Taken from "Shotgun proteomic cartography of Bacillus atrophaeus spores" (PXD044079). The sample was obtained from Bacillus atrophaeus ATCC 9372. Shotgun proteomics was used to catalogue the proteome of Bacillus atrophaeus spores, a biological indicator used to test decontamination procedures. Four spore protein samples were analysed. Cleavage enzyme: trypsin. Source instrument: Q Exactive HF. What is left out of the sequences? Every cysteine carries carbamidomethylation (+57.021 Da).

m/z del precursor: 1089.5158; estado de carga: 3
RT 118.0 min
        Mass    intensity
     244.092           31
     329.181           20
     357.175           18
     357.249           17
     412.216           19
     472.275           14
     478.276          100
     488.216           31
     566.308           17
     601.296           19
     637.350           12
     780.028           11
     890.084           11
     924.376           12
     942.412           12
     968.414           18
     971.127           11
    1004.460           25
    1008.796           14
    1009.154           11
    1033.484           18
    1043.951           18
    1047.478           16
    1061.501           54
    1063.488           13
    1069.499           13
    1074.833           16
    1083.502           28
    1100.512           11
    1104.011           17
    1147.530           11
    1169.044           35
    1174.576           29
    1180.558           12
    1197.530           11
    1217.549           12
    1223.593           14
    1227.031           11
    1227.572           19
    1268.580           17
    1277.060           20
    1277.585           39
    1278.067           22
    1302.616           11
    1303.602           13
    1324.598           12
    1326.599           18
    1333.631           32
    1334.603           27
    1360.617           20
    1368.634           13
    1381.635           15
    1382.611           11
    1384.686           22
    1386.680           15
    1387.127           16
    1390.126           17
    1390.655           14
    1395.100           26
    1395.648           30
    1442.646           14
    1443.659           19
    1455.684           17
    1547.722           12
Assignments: nothing assigned
Candidate peptides: no peptide assigned
Measured neutral mass: 3265.526 Da